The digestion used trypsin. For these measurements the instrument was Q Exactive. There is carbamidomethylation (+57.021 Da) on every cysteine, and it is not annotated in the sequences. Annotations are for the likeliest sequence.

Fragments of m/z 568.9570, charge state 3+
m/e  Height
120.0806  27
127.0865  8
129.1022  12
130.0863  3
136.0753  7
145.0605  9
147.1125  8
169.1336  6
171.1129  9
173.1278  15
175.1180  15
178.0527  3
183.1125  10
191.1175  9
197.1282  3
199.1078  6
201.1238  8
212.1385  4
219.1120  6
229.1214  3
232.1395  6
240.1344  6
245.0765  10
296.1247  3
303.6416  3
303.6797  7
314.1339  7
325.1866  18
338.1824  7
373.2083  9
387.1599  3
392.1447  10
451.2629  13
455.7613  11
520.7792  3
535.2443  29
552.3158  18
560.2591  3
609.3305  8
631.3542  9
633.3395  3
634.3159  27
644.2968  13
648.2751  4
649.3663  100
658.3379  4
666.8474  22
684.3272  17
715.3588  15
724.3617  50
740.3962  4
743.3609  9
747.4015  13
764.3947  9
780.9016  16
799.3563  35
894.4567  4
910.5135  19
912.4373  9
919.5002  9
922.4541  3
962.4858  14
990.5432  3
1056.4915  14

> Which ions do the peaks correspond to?
175.1180 [y1], 338.1824 [y2], 451.2629 [y3], 552.3158 [y4], 649.3663 [y5], 325.1866 [y5++], 764.3947 [y6], 962.4858 [y8], 609.3305 [y10++], 666.8474 [y11++], 724.3617 [y12++], 780.9016 [y13++], 145.0605 [b2], 644.2968 [b6], 743.3609 [b7], 1056.4915 [b10], 631.3542 [y5-H2O], 658.3379 [y11-NH3++], 715.3588 [y12-H2O++], 240.1344 [b3-H2O], 169.1336 [int VP-CO], 171.1129 [int PT-CO], 173.1278 [int SI-CO], 183.1125 [int SI-H2O], 197.1282 [int VP], 199.1078 [int PT], 201.1238 [int SI], 296.1247 [int PTD-H2O], 314.1339 [int PTD], 387.1599 [int DDR], 136.0753 [immonium Y]

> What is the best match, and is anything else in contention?
GSIDDRVPTDPTIYR
Chance of being right: 0.99